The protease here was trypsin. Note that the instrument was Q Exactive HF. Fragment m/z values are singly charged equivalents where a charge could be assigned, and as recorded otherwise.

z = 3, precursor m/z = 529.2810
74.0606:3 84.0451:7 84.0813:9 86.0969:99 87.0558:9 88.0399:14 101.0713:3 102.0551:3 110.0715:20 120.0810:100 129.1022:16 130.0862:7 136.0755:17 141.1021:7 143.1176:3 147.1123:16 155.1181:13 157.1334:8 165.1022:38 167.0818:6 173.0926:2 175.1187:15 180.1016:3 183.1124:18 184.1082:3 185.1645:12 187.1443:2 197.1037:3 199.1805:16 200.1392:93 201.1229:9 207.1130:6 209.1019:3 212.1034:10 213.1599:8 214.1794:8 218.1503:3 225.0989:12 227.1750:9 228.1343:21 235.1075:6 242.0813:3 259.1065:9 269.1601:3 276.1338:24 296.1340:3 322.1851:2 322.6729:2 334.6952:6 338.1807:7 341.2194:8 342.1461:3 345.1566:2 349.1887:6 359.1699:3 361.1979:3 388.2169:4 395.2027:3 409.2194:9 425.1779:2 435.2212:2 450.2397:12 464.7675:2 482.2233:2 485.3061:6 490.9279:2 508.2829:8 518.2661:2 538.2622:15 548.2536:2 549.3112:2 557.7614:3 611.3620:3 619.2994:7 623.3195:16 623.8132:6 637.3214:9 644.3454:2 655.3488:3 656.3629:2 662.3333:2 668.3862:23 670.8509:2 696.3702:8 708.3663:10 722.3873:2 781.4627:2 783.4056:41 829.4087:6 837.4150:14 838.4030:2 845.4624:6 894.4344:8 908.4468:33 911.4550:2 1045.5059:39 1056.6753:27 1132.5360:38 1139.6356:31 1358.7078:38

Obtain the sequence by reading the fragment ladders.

From precursor m/z 529.2810 and charge 3+, the neutral mass comes to 1584.821 Da.

Here is the y series, read from the C-terminus and starting from water plus a proton (19.018):
y1 175.1187: +156.1009 = R
y2 338.1807: +163.0620 = Y
y3 409.2194: +71.0387 = A
y4 538.2622: +129.0428 = E
y6 708.3663: +170.1041 = a gap (could be A + V, or G + L/I, in either order)
y7 837.4150: +129.0487 = E
y8 908.4468: +71.0318 = A
y9 1045.5059: +137.0591 = H
y10 1132.5360: +87.0301 = S
y12 1358.7078: +226.1718 = a mass that would fit L/I + L/I
What remains between the final y ion and the whole peptide (MH+)? 227.12 = a gap (could be A + R, or L/I + N, or Q + V, in either order)

b series from the N-terminal end, starting value H+ (1.007):
b2 228.1343: +227.1270 = a gap (could be A + R, or L/I + N, or Q + V, in either order)
b3 341.2194: +113.0851 = L/I

Joining the ladders at b 341.2194 and y 1132.5360: 113.08 = L/I

Result: <gap 227.1270>LLSHAE<gap 170.1041>EAYR, incomplete where a mass is shown. I and L are not distinguished.

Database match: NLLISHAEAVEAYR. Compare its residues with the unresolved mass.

The gap of 227.1270 is NL, calculated 227.127.
The gap of 170.1041 is AV, calculated 170.106.
Peptide mass: 1584.826 Da (calculated).

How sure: 99%
Labelled peaks:
ion	m/z
imm E-H2O	84.0451
imm L/I	86.0969
a1	87.0558
imm E	102.0551
imm H	110.0715
imm Y	136.0755
y1	175.1187
int(IS-H2O)	183.1124
int(SH-CO)	197.1037
int(LL-CO)	199.1805
a2	200.1392
int(IS)	201.1229
int(AY-CO)	207.1130
int(HA)	209.1019
int(SH)	225.0989
int(LL)	227.1750
b2	228.1343
int(AY)	235.1075
int(SHA)	296.1340
y2	338.1807
b3	341.2194
y3	409.2194
int(SHAE)	425.1779
y4	538.2622
y10-H2O 2+	557.7614
y11 2+	623.3195
y12-H2O 2+	670.8509
y6	708.3663
y7	837.4150
y8	908.4468
y9	1045.5059
y10	1132.5360
y12	1358.7078